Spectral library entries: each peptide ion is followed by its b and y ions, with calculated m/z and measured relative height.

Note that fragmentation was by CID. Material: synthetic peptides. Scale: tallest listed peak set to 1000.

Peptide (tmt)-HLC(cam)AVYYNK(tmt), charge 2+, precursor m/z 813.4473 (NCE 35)
1259.6655 = 447 y8+; 1250.6189 = 74 b8+; 1146.5815 = 458 y7+; 1136.5760 = 128 b7+;
986.5508 = 213 y6+; 973.5127 = 223 b6+; 915.5137 = 255 y5+; 816.4453 = 74 y4+;
711.3809 = 745 b4+; 653.3820 = 362 y3+; 640.3438 = 234 b3+; 630.3364 = 11 y8++;
568.7916 = 11 b7++; 490.3187 = 234 y2+; 487.2600 = 32 b6++; 480.3132 = 1000 b2+;
458.2605 = 64 y5++; 376.2757 = 309 y1+; 367.2291 = 287 b1+

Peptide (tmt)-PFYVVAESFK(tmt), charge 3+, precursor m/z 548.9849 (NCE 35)
1008.5927 = 10 y7+; 909.5243 = 200 y6+; 835.4915 = 40 b5+; 810.4559 = 1000 y5+;
739.4188 = 560 y4+; 736.4232 = 130 b4+; 637.3547 = 180 b3+; 610.3762 = 640 y3+;
586.3317 = 30 y8++; 523.3442 = 560 y2+; 504.8000 = 130 y7++; 474.2914 = 30 b2+;
455.2658 = 50 y6++; 376.2757 = 470 y1+; 370.2130 = 10 y4++; 305.6917 = 30 y3++;
262.1757 = 10 y2++

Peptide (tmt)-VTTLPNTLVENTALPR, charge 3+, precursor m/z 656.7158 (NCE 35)
1168.7139 = 67 b9+; 1069.6455 = 100 b8+; 956.5614 = 67 b7+; 899.4945 = 300 y8+;
855.5137 = 33 b6+; 800.4261 = 333 y7+; 671.3835 = 133 y6+; 644.4180 = 533 b4+;
557.3406 = 100 y5+; 456.2929 = 200 y4+; 385.2558 = 1000 y3+; 329.2386 = 233 b1+;
272.1717 = 933 y2+

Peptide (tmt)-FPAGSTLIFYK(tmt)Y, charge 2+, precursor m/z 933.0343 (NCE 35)
1488.8300 = 1000 y11+; 1391.7772 = 50 y10+; 1326.7295 = 90 b10+; 1320.7401 = 110 y9+;
1263.7186 = 60 y8+; 1176.6866 = 90 y7+; 1163.6663 = 130 b9+; 1075.6389 = 100 y6+;
1016.5978 = 220 b8+; 962.5549 = 220 y5+; 903.5137 = 140 b7+; 849.4708 = 420 y4+;
842.4974 = 480 b11++; 790.4297 = 80 b6+; 744.9186 = 70 y11++; 702.4024 = 230 y3+;
689.3820 = 50 b5+; 602.3500 = 40 b4+; 588.8469 = 10 y7++; 545.3285 = 50 b3+;
539.3391 = 140 y2+; 538.3231 = 10 y6++; 474.2914 = 20 b2+; 377.2386 = 360 b1+

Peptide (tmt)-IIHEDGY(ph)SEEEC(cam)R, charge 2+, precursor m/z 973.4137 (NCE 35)
1771.7084 = 40 b12+; 1611.6777 = 100 b11+; 1603.5730 = 160 y12+; 1490.4890 = 170 y11+;
1482.6351 = 60 b10+; 1353.5925 = 80 b9+; 1224.5499 = 150 b8+; 1137.5179 = 60 b7+;
1109.3605 = 890 y8+; 1052.3391 = 10 y7+; 894.4882 = 170 b6+; 886.3578 = 90 b12++;
837.4668 = 1000 b5+; 809.3094 = 70 y6+; 806.3425 = 30 b11++; 802.2902 = 40 y12++;
745.7481 = 40 y11++; 722.4398 = 190 b4+; 677.2999 = 10 b9++; 593.3973 = 200 b3+;
569.2626 = 20 b7++; 464.1922 = 90 y3+; 456.3383 = 250 b2+; 447.7478 = 10 b6++;
343.2543 = 190 b1+; 335.1496 = 80 y2+

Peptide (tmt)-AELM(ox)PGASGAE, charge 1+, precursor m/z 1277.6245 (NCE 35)
1130.5713 = 560 b10+; 1059.5342 = 120 b9+; 1002.5128 = 300 b8+; 977.4244 = 20 y10+;
915.4807 = 360 b7+; 848.3818 = 10 y9+; 844.4436 = 80 b6+; 787.4221 = 20 b5+;
735.2978 = 50 y8+; 690.3694 = 1000 b4+; 588.2624 = 340 y7+; 543.3340 = 430 b3+;
430.2499 = 220 b2+

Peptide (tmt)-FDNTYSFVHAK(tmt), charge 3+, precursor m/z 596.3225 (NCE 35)
1203.5884 = 330 b8+; 1104.5199 = 230 b7+; 957.4515 = 170 b6+; 917.5406 = 40 y6+;
870.4195 = 80 b5+; 830.5086 = 40 y5+; 707.3562 = 210 b4+; 706.3458 = 360 b10++;
683.4402 = 110 y4+; 670.8273 = 580 b9++; 648.3509 = 130 y9++; 606.3085 = 20 b3+;
591.3295 = 20 y8++; 584.3718 = 970 y3+; 540.8056 = 30 y7++; 492.2656 = 90 b2+;
459.2740 = 70 y6++; 447.3128 = 1000 y2+; 415.7579 = 60 y5++; 377.2386 = 80 b1+;
376.2757 = 440 y1+; 342.2237 = 80 y4++; 292.6895 = 580 y3++

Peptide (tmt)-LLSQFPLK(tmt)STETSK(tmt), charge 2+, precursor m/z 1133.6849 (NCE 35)
1924.1156 = 140 y13+; 1891.0941 = 110 b13+; 1811.0315 = 220 y12+; 1804.0620 = 70 b12+;
1723.9995 = 50 y11+; 1703.0144 = 170 b11+; 1595.9409 = 330 y10+; 1573.9718 = 30 b10+;
1472.9241 = 100 b9+; 1448.8724 = 1000 y9+; 1385.8921 = 250 b8+; 1351.8197 = 40 y8+;
1238.7356 = 140 y7+; 1028.6342 = 60 b7+; 962.5614 = 280 y13++; 946.0507 = 30 b13++;
915.5501 = 90 b6+; 906.0194 = 220 y12++; 902.5347 = 80 b12++; 881.4777 = 270 y6+;
862.5034 = 170 y11++; 852.0108 = 20 b11++; 818.4974 = 450 b5+; 798.4741 = 150 y10++;
794.4457 = 70 y5+; 787.4895 = 30 b10++; 736.9657 = 20 b9++; 724.9399 = 260 y9++;
693.3980 = 90 y4+; 676.4135 = 40 y8++; 671.4290 = 330 b4+; 619.8715 = 30 y7++;
564.3555 = 180 y3+; 543.3704 = 100 b3+; 463.3078 = 50 y2+; 456.3383 = 140 b2+;
376.2757 = 150 y1+; 343.2543 = 120 b1+